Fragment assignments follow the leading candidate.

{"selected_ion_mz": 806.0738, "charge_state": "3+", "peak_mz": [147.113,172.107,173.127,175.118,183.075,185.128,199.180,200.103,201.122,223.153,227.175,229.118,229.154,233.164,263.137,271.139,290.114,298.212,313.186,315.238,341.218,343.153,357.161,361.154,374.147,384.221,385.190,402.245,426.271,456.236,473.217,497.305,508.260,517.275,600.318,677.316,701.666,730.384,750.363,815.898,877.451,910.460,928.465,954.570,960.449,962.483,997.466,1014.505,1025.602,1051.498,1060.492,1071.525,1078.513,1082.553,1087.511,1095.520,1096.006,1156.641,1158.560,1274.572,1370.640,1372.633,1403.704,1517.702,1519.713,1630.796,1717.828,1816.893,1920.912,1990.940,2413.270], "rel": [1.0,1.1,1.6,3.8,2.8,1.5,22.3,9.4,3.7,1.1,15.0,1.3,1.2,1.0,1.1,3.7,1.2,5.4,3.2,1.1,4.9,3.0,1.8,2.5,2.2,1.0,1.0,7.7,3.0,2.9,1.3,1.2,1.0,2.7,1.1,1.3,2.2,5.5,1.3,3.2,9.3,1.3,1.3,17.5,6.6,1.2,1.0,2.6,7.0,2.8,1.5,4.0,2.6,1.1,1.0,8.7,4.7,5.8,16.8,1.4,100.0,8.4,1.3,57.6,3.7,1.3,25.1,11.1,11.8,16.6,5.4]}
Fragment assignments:
175.12	y1
402.25	y3
517.28	y4
730.38	y6
877.45	y7
1014.51	y8
1071.53	y9
1158.56	y10
1370.64	y12
1517.70	y13
1630.80	y14
815.90	y14++
1717.83	y15
1816.89	y16
960.45	y17++
1990.94	y18
1095.52	y20++
227.18	b2
298.21	b3
426.27	b4
497.31	b5
600.32	b6
677.32	y12-NH3++
750.36	y13-H2O++
1051.50	y19-NH3++
199.18	a2
172.11	int. AQ-CO
173.13	int. SI-CO
185.13	int. IA
200.10	int. AQ
201.12	int. SI
271.14	int. AQA
290.11	int. CVS
313.19	int. IAQ
361.15	int. ACVS
374.15	int. AQAC
384.22	int. IAQA
Assignment: LIAQACVSIFPDSGHFNVDNIR
Reliability: 0.99
Modifications: none
Elemental formula: C107H166N30O32S
Mass error: -0.4 ppm
Matched intensity: 77%
Source protein: T-complex protein 1 subunit theta (CCT8, P50990)
Position in protein: 182-203
Taxon: Homo sapiens

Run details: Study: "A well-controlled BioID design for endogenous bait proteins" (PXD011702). Organism of origin: Homo sapiens. enzyme=trypsin. Spectra from Q Exactive. The peak lists were processed by MaxQuant, which moves fragments of known charge to their 1+ m/z.